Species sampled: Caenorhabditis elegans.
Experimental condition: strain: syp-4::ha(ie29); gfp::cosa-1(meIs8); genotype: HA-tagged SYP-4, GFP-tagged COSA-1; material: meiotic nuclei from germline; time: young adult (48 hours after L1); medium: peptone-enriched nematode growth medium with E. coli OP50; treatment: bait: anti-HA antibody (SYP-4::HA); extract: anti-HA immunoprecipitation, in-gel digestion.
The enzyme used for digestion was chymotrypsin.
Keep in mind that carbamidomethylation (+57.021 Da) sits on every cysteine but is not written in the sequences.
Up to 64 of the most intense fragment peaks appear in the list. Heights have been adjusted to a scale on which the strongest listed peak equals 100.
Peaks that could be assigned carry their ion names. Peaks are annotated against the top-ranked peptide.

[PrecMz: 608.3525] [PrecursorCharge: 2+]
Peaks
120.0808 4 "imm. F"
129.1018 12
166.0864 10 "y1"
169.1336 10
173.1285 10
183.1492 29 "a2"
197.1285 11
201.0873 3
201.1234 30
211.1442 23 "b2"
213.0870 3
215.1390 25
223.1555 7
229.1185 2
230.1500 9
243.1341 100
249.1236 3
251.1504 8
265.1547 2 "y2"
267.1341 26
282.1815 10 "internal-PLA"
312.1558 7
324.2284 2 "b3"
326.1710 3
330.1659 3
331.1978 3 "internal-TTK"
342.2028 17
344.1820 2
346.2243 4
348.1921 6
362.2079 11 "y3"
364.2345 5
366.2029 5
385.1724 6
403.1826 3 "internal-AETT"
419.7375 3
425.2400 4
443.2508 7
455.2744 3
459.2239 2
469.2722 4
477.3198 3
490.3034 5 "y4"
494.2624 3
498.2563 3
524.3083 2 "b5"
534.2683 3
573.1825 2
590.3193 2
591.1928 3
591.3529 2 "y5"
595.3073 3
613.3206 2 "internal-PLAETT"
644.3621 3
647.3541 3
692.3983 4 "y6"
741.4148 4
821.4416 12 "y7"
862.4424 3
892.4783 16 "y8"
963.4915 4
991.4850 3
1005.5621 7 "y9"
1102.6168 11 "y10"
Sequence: IPLAETTKPVF
Match probability: 0.99
Could also be: none found
Modified residues: none | Elemental formula: C58H94N12O16 | Theoretical neutral mass: 1214.6911 Da | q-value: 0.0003 | Protein's organism: Caenorhabditis elegans | Order not fixed by the main ion series: none